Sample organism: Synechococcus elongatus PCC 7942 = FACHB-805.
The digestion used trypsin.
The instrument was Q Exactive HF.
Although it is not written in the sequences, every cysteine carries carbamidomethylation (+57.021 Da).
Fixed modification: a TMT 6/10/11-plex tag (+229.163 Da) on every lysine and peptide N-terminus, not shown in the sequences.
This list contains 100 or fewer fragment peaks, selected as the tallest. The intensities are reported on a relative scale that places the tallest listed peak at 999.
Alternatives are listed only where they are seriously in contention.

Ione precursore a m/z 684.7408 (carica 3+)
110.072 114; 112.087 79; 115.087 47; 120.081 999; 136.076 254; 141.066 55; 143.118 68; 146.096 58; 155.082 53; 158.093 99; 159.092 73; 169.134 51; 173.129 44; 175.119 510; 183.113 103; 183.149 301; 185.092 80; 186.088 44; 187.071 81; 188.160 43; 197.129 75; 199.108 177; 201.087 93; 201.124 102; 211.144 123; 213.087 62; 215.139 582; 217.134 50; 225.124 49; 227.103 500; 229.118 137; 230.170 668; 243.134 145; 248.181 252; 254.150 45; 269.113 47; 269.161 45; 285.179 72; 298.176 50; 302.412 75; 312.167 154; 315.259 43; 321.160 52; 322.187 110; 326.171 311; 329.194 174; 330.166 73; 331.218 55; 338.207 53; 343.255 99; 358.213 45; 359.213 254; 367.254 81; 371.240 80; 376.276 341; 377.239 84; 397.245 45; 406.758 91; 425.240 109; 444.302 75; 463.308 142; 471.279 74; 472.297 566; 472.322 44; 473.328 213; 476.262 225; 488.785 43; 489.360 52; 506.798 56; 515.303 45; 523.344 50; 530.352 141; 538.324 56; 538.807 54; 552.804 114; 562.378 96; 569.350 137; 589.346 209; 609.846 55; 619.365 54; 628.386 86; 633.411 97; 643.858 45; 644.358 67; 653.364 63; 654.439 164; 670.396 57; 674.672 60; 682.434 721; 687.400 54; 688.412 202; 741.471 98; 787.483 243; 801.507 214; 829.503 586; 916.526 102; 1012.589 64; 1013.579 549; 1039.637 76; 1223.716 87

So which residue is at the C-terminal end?
Arginine, symbol R.

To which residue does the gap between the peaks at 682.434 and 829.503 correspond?
With a residue mass of 147.068, phenylalanine (F) matches the gap of 147.069.

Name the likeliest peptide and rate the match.
ELPLFPLPEVVLFPGR (very strong, 99%)

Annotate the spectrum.
| m/z | ion |
|---|---|
| 120.081 | immonium F |
| 682.434 | b(4) |
| 230.170 | intact tag |
| 829.503 | b(5) |
| 472.297 | b(2) |
| 1013.579 | y(9) |
| 175.119 | y(1) |
| 227.103 | internal PE |
| 326.171 | internal PEV |
| 183.149 | internal LP-CO |
| 359.213 | b(1) |
| 787.483 | y(7) |
| 476.262 | y(4) |
| 801.507 | a(5) |
| 589.346 | y(5) |
| 688.412 | y(6) |
| 199.108 | internal PE-CO |
| 329.194 | y(3) |
| 654.439 | a(4) |
| 312.167 | y(3)-NH3 |
| 229.118 | internal EV |
| 569.350 | b(3) |
| 211.144 | internal LP |
| 425.240 | internal PEVV |
| 916.526 | y(8) |
| 201.124 | internal EV-CO |
| 158.093 | y(1)-NH3 |
| 1223.716 | y(11) |
| 112.087 | immonium R-NH3 |
| 1039.637 | b(7) |
| 444.302 | a(2) |
| 538.324 | internal PEVVL |
| 331.218 | a(1) |
| 155.082 | internal PG |
| 358.213 | internal PLF |

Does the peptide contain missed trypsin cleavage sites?
No site was missed.